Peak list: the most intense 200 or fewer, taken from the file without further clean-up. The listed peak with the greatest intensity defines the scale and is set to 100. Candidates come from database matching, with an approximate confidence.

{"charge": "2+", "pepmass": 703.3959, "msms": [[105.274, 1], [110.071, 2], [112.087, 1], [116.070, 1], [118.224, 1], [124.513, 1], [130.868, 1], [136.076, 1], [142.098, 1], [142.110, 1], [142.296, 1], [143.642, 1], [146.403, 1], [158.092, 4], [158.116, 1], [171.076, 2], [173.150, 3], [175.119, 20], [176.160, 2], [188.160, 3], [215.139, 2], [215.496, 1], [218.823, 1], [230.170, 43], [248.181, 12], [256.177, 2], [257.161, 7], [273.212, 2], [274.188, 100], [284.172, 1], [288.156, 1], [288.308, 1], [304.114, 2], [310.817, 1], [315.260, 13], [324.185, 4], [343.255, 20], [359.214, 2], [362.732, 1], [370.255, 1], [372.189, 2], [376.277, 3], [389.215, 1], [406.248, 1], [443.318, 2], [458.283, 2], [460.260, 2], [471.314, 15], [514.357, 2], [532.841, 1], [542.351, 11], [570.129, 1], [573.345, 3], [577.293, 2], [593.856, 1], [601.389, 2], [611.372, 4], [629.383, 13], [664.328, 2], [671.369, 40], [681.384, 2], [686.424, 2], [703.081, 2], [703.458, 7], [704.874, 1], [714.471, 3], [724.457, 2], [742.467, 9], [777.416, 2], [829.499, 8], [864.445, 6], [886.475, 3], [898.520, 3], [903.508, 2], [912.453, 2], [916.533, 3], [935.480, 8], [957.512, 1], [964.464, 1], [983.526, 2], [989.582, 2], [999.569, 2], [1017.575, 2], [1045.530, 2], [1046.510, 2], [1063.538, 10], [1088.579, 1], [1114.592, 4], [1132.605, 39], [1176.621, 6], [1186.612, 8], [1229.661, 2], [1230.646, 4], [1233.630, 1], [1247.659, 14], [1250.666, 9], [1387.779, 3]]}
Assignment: [TMT6plex]-LQASLSSTDVR
Estimated confidence: 99%
Alternative assignments: n/a
Mods: a TMT 6/10/11-plex tag on the N-terminus
Chemical formula: C56[13C]4H105N16[15N]O21
Theoretical neutral mass: 1404.7775 Da
Precursor mass error: -0.2 ppm
Intensity explained: 68%
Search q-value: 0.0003
Neutral mass: 1404.777 Da
Order not fixed by the main ion series: none
Explained peaks:
- 112.09: imm(R-NH3)
- 158.09: y(1)-NH3
- 175.12: y(1)
- 230.17: whole tag
- 256.18: y(2)-H2O
- 257.16: y(2)-NH3
- 274.19: y(2)
- 288.16: int. SLS
- 304.11: int. STD
- 315.26: a(1)
- 343.26: b(1)
- 372.19: y(3)-NH3
- 389.22: y(3)
- 443.32: a(2)
- 471.31: b(2)
- 514.36: a(3)
- 542.35: b(3)
- 577.29: y(5)
- 601.39: a(4)
- 611.37: b(4)-H2O
- 629.38: b(4)
- 664.33: y(6)
- 714.47: a(5)
- 724.46: b(5)-H2O
- 742.47: b(5)
- 777.42: y(7)
- 829.50: b(6)
- 864.45: y(8)
- 898.52: b(7)-H2O
- 916.53: b(7)
- 935.48: y(9)
- 989.58: a(8)
- 999.57: b(8)-H2O
- 1017.58: b(8)
- 1045.53: y(10)-H2O
- 1046.51: y(10)-NH3
- 1063.54: y(10)
- 1114.59: b(9)-H2O
- 1132.61: b(9)

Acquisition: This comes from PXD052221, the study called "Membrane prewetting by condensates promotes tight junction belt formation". Taxon: Canis lupus familiaris. Experimental condition: strain: MDCK-II. Proteins were digested with trypsin. Measured on Orbitrap Fusion Lumos.